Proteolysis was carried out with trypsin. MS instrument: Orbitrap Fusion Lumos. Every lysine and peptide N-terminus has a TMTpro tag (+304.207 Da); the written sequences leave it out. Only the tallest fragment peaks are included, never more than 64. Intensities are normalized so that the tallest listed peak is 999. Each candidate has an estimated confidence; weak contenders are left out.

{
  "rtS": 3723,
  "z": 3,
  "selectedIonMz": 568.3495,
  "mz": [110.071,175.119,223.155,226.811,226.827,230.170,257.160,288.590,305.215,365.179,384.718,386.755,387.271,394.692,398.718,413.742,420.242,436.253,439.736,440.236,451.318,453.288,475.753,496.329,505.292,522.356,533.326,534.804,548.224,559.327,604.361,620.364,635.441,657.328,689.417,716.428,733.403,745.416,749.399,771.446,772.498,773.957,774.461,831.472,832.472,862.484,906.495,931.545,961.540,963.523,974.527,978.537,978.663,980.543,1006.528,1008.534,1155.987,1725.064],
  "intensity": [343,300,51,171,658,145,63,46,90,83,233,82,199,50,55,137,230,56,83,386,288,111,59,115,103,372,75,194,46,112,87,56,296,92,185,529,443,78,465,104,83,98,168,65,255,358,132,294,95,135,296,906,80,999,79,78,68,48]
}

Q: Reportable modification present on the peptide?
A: None to report.

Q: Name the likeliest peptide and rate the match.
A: AEVEVVHLAK (99%)

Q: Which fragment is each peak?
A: 110.071: imm(H) | 305.215: intact tag | 386.755: y4++ | 451.318: y1+ | 505.292: b2+ | 522.356: y2+ | 534.804: b7++ | 604.361: b3+ | 635.441: y3+ | 733.403: b4+ | 772.498: y4+ | 832.472: b5+ | 931.545: b6+

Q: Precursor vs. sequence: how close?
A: Since the calculated m/z is 568.3498, the error works out to -0.5 ppm.

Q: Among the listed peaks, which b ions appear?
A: b2, b3, b4, b5, b6 and b7.

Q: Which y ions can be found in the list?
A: y1, y2, y3 and y4.

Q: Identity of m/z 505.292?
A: Peak at m/z 505.292, assigned b2+: the first 2 residues (AE), charge 1+.